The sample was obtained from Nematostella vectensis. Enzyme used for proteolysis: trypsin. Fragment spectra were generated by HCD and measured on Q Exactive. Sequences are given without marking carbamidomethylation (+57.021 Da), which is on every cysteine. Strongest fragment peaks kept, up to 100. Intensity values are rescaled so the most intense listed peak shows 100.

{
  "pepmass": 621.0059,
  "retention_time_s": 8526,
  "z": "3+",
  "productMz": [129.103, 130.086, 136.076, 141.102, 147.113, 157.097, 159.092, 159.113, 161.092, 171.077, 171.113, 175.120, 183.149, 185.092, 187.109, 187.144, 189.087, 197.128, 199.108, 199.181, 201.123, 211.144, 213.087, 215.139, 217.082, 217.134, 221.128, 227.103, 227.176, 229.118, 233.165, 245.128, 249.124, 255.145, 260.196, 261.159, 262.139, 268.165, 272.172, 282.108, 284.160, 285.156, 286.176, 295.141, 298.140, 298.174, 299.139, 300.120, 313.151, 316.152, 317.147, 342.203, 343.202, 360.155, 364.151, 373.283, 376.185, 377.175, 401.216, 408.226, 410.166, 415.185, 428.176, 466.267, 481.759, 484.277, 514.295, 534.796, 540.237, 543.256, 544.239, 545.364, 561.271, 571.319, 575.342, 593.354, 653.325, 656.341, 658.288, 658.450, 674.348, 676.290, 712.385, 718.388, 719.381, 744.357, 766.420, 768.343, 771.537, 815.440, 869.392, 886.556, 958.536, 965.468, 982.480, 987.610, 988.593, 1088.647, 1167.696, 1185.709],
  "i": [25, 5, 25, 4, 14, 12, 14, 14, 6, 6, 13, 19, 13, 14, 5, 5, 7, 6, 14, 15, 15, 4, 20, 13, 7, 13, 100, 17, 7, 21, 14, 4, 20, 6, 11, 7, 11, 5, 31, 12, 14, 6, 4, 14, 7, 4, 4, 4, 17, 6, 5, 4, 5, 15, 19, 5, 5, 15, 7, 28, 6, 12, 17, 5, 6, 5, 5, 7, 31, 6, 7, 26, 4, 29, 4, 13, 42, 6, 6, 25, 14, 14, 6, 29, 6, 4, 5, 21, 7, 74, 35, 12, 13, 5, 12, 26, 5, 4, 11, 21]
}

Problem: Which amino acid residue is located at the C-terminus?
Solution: It is lysine (K).

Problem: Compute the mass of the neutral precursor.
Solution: 1859.996 Da [(m/z − 1.00728) × 3].

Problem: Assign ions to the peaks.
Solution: 147.113 is y1; 260.196 is y2; 373.283 is y3; 187.144 is y3^2; 545.364 is y5; 658.450 is y6; 771.537 is y7; 886.556 is y8; 987.610 is y9; 1088.647 is y10; 1185.709 is y11; 593.354 is y11^2; 249.124 is b2; 364.151 is b3; 676.290 is b6; 129.103 is y1-H2O; 130.086 is y1-NH3; 1167.696 is y11-H2O; 658.288 is b6-H2O; 221.128 is a2; 268.165 is LTA-H2O internal; 282.108 is DPS-H2O internal; 286.176 is LTA internal; 295.141 is PSQ-H2O internal; 300.120 is DPS internal; 313.151 is PSQ internal; 342.203 is DLL internal; 360.155 is FDP internal; 415.185 is PTTD internal; 428.176 is DPSQ internal

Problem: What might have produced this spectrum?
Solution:
* TFDPSQPTTDLLTALLK - 0.99